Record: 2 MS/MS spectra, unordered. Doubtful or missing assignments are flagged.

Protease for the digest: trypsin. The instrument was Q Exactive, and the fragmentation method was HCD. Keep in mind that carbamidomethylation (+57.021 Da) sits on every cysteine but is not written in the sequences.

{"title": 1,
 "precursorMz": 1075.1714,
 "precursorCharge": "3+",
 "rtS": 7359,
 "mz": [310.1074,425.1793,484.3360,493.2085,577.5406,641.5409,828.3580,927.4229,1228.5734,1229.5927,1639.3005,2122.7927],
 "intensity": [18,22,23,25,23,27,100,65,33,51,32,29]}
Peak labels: none
Sequence: unidentified

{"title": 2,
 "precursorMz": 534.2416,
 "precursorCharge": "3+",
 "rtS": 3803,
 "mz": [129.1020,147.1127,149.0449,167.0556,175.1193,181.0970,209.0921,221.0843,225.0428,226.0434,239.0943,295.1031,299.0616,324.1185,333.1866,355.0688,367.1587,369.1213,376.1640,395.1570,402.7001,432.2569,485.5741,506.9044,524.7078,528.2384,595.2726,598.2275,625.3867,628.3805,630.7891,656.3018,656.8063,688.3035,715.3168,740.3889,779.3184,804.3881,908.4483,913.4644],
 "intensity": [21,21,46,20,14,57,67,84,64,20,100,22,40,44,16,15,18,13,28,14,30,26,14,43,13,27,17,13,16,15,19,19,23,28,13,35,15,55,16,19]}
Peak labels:
y_1-H2O: 129.1020
y_1: 147.1127
b_2-NH3: 209.0921
b_3-NH3: 324.1185
b_4-NH3: 395.1570
y_7++: 402.7001
b_10-H2O++: 524.7078
prec-H2O+++: 528.2384
y_10++: 595.2726
b_11-H2O++: 598.2275
y_11++: 630.7891
y_12-CH4SO++: 656.3018
y_12-CH4SO++ 13C: 656.8063
y_12++: 688.3035
y_7-CH4SO: 740.3889
b_7-H2O: 779.3184
y_7: 804.3881
Sequence: QPDAM[+15.9949]THPDGM[+15.9949]QIK (prob. 0.40); alternatively something unlisted (prob. 0.60)